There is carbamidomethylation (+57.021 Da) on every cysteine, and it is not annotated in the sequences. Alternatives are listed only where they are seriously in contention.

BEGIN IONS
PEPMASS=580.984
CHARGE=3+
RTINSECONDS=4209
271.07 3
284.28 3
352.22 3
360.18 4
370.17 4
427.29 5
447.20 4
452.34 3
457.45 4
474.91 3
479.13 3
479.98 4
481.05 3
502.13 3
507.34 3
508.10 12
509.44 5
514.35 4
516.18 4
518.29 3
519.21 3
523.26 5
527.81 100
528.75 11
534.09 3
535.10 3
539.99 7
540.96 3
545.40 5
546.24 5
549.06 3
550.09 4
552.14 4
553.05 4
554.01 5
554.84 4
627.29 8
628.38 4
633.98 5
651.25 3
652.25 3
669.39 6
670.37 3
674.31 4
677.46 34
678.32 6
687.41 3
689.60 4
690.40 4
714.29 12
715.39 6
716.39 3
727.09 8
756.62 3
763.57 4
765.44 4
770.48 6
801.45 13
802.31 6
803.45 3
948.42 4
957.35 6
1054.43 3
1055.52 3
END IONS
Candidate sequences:
#1 SNSVSLVPPGSSHTLPR[Label:13C(6)]	firm, 99%
Chemical formula: C68[13C]6H123N23O25
Matched intensity: 38%
Bonds covered: 3 of 16
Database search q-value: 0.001
Species: Homo sapiens
Measured neutral mass: 1739.930 Da
Stretches of unproven order: S1-N2, S3-V4, S5-V7, P8-R17
Marked peaks: 508.10 y15-18^3 | 527.81 y10^2 | 677.46 y13^2 | 687.41 b7 | 770.48 y15^2 | 1054.43 y10

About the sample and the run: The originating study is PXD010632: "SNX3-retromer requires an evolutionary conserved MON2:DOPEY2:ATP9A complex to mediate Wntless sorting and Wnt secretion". The sample under study is from Homo sapiens. Sample conditions: strain: RPE-1; material: cell lysate; extract: GFP nanotrap immunoprecipitation; silac channels: GFP (light), GFP-SNX3 (medium), GFP-SNX12 (heavy). Protease used: trypsin. Instrument used: LTQ Orbitrap Velos. Fragmentation used: CID. Fragment masses are of low resolution, good to about 0.5 m/z.